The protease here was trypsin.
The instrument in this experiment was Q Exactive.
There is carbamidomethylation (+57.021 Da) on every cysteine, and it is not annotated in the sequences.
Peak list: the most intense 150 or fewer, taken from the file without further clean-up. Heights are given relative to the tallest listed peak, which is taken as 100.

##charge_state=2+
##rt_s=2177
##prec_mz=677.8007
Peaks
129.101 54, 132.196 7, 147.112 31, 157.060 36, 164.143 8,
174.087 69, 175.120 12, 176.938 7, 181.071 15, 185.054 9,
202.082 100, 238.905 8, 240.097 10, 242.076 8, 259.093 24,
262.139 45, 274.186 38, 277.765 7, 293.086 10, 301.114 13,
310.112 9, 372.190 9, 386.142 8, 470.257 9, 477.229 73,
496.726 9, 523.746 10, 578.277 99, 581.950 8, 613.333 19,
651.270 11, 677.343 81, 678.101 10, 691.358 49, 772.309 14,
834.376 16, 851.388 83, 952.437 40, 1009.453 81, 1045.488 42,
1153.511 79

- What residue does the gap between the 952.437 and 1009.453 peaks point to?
  Observed difference: 57.016. Matching residue: glycine (G). Residue mass: 57.021.

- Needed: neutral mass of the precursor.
  1353.587 Da. Working: subtract the proton mass 1.00728 from the m/z, then multiply by 2.

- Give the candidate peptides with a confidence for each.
  1. NSGSGTCLTSQDK - firm

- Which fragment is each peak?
  129.101 → y1-H2O
147.112 → y1
174.087 → a2
185.054 → b2-NH3
202.082 → b2
242.076 → b3-NH3
262.139 → y2
372.190 → y3-H2O
477.229 → y4
578.277 → y5
691.358 → y6
851.388 → y7
952.437 → y8
1009.453 → y9
1153.511 → y11